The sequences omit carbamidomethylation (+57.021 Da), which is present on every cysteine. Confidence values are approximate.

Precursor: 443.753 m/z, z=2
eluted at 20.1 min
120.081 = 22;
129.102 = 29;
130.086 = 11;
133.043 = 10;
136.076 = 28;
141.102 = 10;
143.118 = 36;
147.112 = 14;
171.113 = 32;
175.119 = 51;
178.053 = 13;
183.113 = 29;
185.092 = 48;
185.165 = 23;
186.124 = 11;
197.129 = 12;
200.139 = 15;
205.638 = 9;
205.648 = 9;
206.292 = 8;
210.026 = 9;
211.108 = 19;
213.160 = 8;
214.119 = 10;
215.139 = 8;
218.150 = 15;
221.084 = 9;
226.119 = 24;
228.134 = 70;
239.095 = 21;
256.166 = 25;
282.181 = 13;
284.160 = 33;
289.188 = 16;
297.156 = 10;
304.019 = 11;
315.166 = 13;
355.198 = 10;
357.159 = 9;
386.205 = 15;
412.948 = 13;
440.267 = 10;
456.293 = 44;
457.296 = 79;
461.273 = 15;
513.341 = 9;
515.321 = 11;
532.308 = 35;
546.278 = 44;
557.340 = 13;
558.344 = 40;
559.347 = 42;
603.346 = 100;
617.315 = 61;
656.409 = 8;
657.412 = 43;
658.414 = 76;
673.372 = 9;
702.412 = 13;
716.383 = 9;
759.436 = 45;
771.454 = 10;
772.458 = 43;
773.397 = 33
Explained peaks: y1 +K = 147.112, y2 +A = 218.150, y3 +A = 289.188, y5 +TA = 461.273, y6 +A = 532.308, y7 +A = 603.346, y8 +V = 702.412, b2 +(+42.01)-AA = 185.092, b3 +V = 284.160, b4 +A = 355.198, y1-H2O = 129.102, y1-NH3 = 130.086, y2-H2O = 200.139, a3 = 256.166, internal-AAA = 214.119, internal-AATA = 315.166
Sequence: (+42.01)-AAVAATAAAK, 99%
PTMs: acetylation on the N-terminus | Formula: C38H67N11O13 | Explained intensity: 26% | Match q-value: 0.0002 | Protein: Very-long-chain (3R)-3-hydroxyacyl-CoA dehydratase 2 (HACD2, Q6Y1H2) | Position in protein: 2-11 | Protein's organism: Homo sapiens

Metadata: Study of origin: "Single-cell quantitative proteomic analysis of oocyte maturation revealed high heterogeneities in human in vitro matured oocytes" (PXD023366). Species of origin: Homo sapiens. Single oocytes lysed in RapiGest, reduced with DTT, alkylated with iodoacetamide, digested with trypsin, desalted on StageTips; label-free LC-MS/MS on a Q Exactive HF. Experimental condition: material: oocyte (single cell); time: metaphase II; treatment: in vitro maturation. Protein digestion was performed with trypsin. Run on Q Exactive HF, fragmented with HCD.